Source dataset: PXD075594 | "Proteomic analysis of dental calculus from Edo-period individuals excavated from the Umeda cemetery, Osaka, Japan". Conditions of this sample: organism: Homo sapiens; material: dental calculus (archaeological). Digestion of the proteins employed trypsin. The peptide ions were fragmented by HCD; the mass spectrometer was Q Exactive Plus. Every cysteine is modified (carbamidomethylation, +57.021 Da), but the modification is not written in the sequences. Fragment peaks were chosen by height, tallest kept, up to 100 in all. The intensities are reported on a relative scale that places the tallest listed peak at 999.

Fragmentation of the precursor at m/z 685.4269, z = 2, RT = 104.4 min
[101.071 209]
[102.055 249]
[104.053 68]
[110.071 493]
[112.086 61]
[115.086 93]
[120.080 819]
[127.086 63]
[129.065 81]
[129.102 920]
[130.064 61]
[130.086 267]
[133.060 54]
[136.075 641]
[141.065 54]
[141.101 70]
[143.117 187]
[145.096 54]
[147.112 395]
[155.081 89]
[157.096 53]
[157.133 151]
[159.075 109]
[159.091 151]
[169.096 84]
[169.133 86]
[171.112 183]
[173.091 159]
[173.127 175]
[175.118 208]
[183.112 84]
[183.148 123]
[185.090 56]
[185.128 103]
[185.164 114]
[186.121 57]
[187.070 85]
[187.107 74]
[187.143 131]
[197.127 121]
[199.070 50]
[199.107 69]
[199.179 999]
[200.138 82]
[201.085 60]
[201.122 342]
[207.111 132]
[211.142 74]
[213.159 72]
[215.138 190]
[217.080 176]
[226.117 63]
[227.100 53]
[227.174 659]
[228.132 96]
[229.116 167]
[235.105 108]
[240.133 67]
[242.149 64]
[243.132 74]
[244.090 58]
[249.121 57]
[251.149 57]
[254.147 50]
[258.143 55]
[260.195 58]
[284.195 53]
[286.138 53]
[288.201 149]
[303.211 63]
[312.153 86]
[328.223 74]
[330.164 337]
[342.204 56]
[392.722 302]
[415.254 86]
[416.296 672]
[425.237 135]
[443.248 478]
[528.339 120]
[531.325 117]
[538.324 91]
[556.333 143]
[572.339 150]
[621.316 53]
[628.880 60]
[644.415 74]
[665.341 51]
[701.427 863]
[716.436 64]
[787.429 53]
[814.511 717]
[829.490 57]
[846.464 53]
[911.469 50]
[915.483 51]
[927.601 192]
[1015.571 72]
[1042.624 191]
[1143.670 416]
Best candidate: LLTDIIGLDIRK, 99%
Modified residues: none; Formula: C62H112N16O18; Mass error: +3.8 ppm; Matched intensity: 49%; Bond coverage: 11 of 11; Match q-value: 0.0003; Precursor neutral mass: 1368.839 Da; Residues whose order the peaks leave open: none
Ions assigned: 147.112 is y1, 303.211 is y2, 416.296 is y3, 531.325 is y4, 644.415 is y5, 701.427 is y6, 814.511 is y7, 927.601 is y8, 1042.624 is y9, 1143.670 is y10, 572.339 is y10^2, 628.880 is y11^2, 227.174 is b2, 328.223 is b3, 443.248 is b4, 556.333 is b5, 129.102 is y1-H2O, 130.086 is y1-NH3, 425.237 is b4-H2O, 538.324 is b5-H2O, 199.179 is a2, 415.254 is a4, 528.339 is a5, 284.195 is int(IIG), 286.138 is int(GLD), 312.153 is int(LTD-H2O), 330.164 is int(LTD), 342.204 is int(DII), 112.086 is immonium R-NH3